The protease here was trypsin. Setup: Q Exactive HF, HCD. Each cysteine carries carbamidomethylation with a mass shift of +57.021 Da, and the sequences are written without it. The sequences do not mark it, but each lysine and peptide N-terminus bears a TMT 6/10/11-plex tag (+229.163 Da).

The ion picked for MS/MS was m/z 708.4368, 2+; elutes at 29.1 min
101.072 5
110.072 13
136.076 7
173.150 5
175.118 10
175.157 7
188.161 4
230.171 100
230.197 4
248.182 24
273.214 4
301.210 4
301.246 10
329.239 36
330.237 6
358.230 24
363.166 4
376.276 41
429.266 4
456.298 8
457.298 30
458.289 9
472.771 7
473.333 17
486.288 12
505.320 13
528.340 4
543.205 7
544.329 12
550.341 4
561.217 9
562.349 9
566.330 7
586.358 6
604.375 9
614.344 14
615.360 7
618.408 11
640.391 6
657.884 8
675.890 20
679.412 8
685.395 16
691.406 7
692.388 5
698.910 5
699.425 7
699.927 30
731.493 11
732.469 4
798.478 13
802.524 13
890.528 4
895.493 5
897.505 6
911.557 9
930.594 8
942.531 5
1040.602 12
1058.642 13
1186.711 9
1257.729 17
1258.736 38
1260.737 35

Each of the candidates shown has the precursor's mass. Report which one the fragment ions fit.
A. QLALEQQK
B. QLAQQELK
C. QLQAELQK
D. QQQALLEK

D, namely QQQALLEK.

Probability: 0.99
Peaks accounted for:
- 376.276: y1
- 505.320: y2
- 618.408: y3
- 731.493: y4
- 802.524: y5
- 930.594: y6
- 1058.642: y7
- 358.230: b1
- 486.288: b2
- 614.344: b3
- 685.395: b4
- 798.478: b5
- 911.557: b6
- 1040.602: b7
- 330.237: a1
- 458.289: a2
- 586.358: a3
- 699.425: parent-H2O^2+
- 699.927: parent-NH3^2+
- 101.072: imm Q
- 230.171: intact tag